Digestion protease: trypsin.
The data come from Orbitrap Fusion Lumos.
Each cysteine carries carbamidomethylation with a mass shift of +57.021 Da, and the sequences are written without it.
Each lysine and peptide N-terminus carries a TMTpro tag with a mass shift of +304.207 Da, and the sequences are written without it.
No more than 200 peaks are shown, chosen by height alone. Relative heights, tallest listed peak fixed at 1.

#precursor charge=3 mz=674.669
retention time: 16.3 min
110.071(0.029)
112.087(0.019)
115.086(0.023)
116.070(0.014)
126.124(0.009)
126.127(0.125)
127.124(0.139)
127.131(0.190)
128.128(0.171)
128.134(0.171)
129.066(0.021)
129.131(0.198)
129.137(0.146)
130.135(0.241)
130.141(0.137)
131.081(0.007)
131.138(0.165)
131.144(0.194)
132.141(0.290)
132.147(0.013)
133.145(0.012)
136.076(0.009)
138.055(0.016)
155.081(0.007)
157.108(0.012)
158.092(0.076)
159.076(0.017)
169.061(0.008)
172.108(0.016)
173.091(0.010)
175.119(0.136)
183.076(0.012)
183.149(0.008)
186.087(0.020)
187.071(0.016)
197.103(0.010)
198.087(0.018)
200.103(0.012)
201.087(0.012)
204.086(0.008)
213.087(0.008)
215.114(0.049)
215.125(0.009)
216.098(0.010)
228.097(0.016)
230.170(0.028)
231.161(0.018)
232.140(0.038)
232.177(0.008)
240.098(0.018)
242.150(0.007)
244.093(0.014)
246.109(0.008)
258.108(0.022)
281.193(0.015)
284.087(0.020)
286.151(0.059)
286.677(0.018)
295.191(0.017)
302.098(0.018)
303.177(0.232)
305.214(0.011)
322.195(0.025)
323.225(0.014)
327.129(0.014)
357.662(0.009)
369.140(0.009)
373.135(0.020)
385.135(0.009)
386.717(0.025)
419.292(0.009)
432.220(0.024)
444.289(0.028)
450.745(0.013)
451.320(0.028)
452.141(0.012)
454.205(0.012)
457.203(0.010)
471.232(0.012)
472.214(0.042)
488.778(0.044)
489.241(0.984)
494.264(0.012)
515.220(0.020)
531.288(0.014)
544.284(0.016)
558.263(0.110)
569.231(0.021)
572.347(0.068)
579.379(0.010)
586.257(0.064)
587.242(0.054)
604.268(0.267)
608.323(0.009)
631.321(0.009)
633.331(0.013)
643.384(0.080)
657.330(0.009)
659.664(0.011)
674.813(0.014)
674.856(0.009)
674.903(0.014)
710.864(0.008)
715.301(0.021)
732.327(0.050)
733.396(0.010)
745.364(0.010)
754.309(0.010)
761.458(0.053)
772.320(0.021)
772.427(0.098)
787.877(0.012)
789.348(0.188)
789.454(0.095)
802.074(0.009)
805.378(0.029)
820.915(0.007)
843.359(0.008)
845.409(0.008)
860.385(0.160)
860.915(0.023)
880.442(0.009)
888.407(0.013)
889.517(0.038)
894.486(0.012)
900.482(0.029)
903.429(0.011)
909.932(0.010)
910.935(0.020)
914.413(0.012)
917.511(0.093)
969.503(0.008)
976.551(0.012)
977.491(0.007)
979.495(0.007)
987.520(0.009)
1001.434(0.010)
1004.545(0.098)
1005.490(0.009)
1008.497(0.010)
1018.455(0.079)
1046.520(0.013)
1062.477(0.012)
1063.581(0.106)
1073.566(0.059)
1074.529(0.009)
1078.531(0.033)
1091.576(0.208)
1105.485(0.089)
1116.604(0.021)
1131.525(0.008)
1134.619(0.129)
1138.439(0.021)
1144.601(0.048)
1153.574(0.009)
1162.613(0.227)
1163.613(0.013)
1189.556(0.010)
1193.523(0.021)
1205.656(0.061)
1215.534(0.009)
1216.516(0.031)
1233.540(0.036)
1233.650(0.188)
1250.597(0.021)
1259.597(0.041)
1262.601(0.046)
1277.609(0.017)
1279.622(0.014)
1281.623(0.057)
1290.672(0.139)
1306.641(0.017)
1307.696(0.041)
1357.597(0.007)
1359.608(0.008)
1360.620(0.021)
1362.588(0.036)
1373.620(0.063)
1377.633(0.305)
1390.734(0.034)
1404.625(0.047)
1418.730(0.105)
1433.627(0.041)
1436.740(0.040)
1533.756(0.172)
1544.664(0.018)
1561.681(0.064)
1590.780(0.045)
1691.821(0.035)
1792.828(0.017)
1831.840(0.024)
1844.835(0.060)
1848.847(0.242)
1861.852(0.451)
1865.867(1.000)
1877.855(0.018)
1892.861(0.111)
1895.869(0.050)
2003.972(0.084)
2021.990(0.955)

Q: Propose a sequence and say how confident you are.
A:
- RQAEQSSAAGQDGEAGR | high

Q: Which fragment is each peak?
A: 112.087 = imm(R-NH3), 126.124 = reporter, 126.127 = reporter, 127.124 = reporter, 127.131 = reporter, 128.128 = reporter, 128.134 = reporter, 129.066 = internal-AG, 129.131 = reporter, 129.137 = reporter, 130.135 = reporter, 130.141 = reporter, 131.081 = internal-SA-CO, 131.138 = reporter, 131.144 = reporter, 132.141 = reporter, 132.147 = reporter, 133.145 = reporter, 157.108 = y1-H2O, 158.092 = y1-NH3, 159.076 = internal-SA, 169.061 = internal-GE-H2O, 172.108 = internal-QA-CO, 173.091 = internal-AE-CO, 175.119 = y1, 183.076 = internal-AE-H2O, 186.087 = internal-GQ, 187.071 = internal-GE, 198.087 = internal-QS-H2O, 200.103 = internal-QA, 201.087 = internal-AE, 215.114 = y2-NH3, 216.098 = internal-QS, 228.097 = internal-SSA-H2O, 231.161 = b1(2+), 232.140 = y2, 240.098 = internal-EQ-H2O, 244.093 = internal-QD, 246.109 = internal-SSA, 258.108 = internal-EQ, 284.087 = internal-DGE-H2O, 286.151 = y3-NH3, 286.677 = b2-NH3(2+), 295.191 = b2(2+), 302.098 = internal-DGE, 303.177 = y3, 305.214 = intact tag, 322.195 = b3-NH3(2+), 357.662 = y7-H2O(2+), 373.135 = internal-DGEA, 386.717 = b4-NH3(2+), 432.220 = y4, 450.745 = b5-NH3(2+), 457.203 = internal-QAEQ, 471.232 = y5-H2O, 472.214 = y5-NH3, 489.241 = y5, 494.264 = b6-NH3(2+), 572.347 = b2-NH3, 586.257 = y6-H2O, 587.242 = y6-NH3, 604.268 = y6, 608.323 = b9-H2O(2+), 643.384 = b3-NH3, 715.301 = y7-NH3, 732.327 = y7, 761.458 = a4, 772.320 = y8-NH3, 772.427 = b4-NH3, 789.348 = y8, 789.454 = b4, 843.359 = y9-NH3, 860.385 = y9, 889.517 = a5, 900.482 = b5-NH3, 917.511 = b5, 976.551 = a6, 987.520 = b6-NH3, 1001.434 = y11-NH3, 1004.545 = b6, 1018.455 = y11, 1063.581 = a7, 1073.566 = b7-H2O, 1091.576 = b7, 1105.485 = y12, 1134.619 = a8, 1144.601 = b8-H2O, 1162.613 = b8, 1163.613 = b8 isotope, 1205.656 = a9, 1215.534 = y13-H2O, 1216.516 = y13-NH3, 1233.540 = y13, 1233.650 = b9, 1290.672 = b10, 1362.588 = y14, 1390.734 = a11, 1418.730 = b11, 1433.627 = y15, 1533.756 = b12, 1544.664 = y16-NH3, 1561.681 = y16, 1590.780 = b13, 2021.990 = precursor

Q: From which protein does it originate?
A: RNA-binding protein PNO1 (Pno1, Q9CPS7), residues 26 to 42.